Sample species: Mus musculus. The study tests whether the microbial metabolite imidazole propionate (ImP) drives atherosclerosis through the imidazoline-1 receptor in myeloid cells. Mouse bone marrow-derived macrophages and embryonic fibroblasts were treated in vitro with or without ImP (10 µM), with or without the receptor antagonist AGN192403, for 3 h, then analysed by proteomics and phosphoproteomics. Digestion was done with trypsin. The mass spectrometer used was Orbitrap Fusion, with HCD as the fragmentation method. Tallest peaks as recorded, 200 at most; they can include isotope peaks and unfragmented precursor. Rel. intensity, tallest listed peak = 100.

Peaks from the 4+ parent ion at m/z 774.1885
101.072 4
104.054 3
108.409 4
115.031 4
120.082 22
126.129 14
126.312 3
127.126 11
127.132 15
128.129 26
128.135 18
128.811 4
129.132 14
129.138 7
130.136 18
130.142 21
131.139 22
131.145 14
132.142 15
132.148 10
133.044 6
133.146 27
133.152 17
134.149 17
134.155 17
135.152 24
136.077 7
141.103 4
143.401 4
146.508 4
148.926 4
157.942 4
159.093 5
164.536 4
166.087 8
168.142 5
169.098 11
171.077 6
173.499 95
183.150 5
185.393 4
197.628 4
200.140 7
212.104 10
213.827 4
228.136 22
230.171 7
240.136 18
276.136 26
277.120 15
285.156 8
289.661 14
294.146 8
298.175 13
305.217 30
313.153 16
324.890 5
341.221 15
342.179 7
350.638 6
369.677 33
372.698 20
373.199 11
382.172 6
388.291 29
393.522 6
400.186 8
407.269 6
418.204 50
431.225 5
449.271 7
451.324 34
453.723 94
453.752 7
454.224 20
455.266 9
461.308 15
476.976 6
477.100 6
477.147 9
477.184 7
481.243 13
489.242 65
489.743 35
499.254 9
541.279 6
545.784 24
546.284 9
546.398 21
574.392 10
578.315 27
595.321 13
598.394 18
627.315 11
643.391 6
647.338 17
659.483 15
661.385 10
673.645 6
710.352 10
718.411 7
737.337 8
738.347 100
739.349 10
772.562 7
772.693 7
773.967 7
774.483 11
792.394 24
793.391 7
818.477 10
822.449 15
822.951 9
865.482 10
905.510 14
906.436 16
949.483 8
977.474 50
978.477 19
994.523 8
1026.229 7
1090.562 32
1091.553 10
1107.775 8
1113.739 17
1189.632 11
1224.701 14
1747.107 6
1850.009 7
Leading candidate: (+304.21)-SGEC(+57.02)PAALVGGINLLLK(+304.21)PNTSVQF
Confidence in the match: probable
Alternatives: none in contention
Mods: a TMTpro tag on the N-terminus, carbamidomethylation on C4 and a TMTpro tag on K17
Formula: C126[13C]14H231N31[15N]4O40S
Calculated monoisotopic mass: 3092.7189 Da
Precursor error: +1.9 ppm
Backbone bonds with an ion: 11 of 23
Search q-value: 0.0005
Protein match: Fatty acid synthase (Fasn, P19096)
Residues: 177-200
Termini: one end was not made by the enzyme
Order not fixed by the main ion series: S1-G2, P5-A6, G10-L16, P18-V22
Ions assigned: imm(Q) (101.07); imm(F) (120.08); reporter (126.13); reporter (127.13); reporter (127.13); reporter (128.13); reporter (128.14); reporter (129.13); reporter (129.14); reporter (130.14); reporter (130.14); reporter (131.14); reporter (131.15); reporter (132.14); reporter (132.15); imm(C(cam)) (133.04); reporter (133.15); reporter (133.15); reporter (134.15); reporter (134.16); reporter (135.15); y(1) (166.09); int. GGI (228.14); int. PAA (240.14); y(2)-H2O (276.14); y(2)-NH3 (277.12); int. GIN (285.16); y(2) (294.15); cleaved tag (305.22); int. PNT (313.15); int. INL (341.22); int. GGIN (342.18); int. PNTS (400.19); b(2) (449.27); int. PNTSV (499.25); b(3) (578.32); int. PNTSVQ (627.32); int. LLK(+304.21) (659.48); a(4) (710.35); b(4) (738.35); b(4) isotope (739.35); int. LLLK(+304.21) (772.56); y(7) (792.39); y(7) isotope (793.39); b(6) (906.44); a(7) (949.48); b(7) (977.47); b(7) isotope (978.48); b(8) (1090.56); b(9) (1189.63); y(8) (1224.70)